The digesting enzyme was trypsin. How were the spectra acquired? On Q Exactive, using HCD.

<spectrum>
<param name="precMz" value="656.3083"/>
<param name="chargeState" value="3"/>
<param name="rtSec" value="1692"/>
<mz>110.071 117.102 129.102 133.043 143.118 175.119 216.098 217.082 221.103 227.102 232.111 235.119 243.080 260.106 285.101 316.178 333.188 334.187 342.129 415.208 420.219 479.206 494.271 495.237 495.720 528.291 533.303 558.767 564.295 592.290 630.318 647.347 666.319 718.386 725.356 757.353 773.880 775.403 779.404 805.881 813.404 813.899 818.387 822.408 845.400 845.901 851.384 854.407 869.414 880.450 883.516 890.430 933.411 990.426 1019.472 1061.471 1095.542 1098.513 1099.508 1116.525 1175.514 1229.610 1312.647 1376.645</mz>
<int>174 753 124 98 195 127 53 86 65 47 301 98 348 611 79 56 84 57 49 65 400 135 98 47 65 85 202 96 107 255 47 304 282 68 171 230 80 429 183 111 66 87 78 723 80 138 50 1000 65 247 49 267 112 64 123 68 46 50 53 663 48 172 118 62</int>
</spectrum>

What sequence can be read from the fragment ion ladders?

The precursor at m/z 656.3083, charge 3+, has a neutral mass of 1965.903 Da.

y ions in order from the C-terminus, measured from water plus a proton (19.018):
y1 175.119: +156.101 = R
y3 333.188: +158.069 = a gap that could be A + S, or G + T
y4 420.219: +87.031 = S
y5 533.303: +113.084 = L/I
y6 647.347: +114.044 = N
y7 718.386: +71.039 = A
y8 775.403: +57.017 = G
y9 890.430: +115.027 = D
y10 1019.472: +129.042 = E
y11 1116.525: +97.053 = P
y12 1229.610: +113.085 = L/I
y13 1376.645: +147.035 = M(+15.99)
Subtract the last y ion from the whole peptide (MH+): 590.27 = unidentified residues

b series, N-terminal residue first, counted from a proton (1.007):
b2 260.106: +259.099 = a gap that could be C(+57.02) + V, or M + Q
b(n) 851.384: +591.278 = unidentified residues

Across the two ladders, b 260.106 to the complement of y 1376.645: 331.17 = unidentified residues

These steps get as far as [259.099][331.17]M(ox)LPEDGANLS[158.069]R, leaving the gaps open. Each L may be isoleucine.

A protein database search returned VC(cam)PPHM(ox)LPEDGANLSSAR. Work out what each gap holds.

VC(cam) weighs 259.099, for the gap of 259.099.
PPH weighs 331.164, for the gap of 331.17.
SA weighs 158.069, for the gap of 158.069.
The whole peptide comes to 1965.904 Da, against 1965.903 measured.

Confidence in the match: very high
Assigned peaks: 110.071 = immonium H; 133.043 = immonium C(cam); 175.119 = y1; 227.102 = int. PE; 232.111 = a2; 235.119 = int. PH; 260.106 = b2; 285.101 = int. HM(ox); 333.188 = y3; 342.129 = int. PED; 420.219 = y4; 479.206 = int. PPHM(ox); 495.237 = int. PHM(ox)L; 533.303 = y5; 558.767 = y11 2+; 592.290 = int. PPHM(ox)L; 630.318 = y6-NH3; 647.347 = y6; 718.386 = y7; 725.356 = y14-CH4SO 2+; 757.353 = y14 2+; 773.880 = y15-CH4SO 2+; 775.403 = y8; 805.881 = y15 2+; 822.408 = y16-CH4SO 2+; 845.400 = y16-H2O 2+; 845.901 = y16-NH3 2+; 851.384 = b7; 854.407 = y16 2+; 890.430 = y9; 1019.472 = y10; 1098.513 = y11-H2O; 1099.508 = y11-NH3; 1116.525 = y11; 1229.610 = y12; 1312.647 = y13-CH4SO; 1376.645 = y13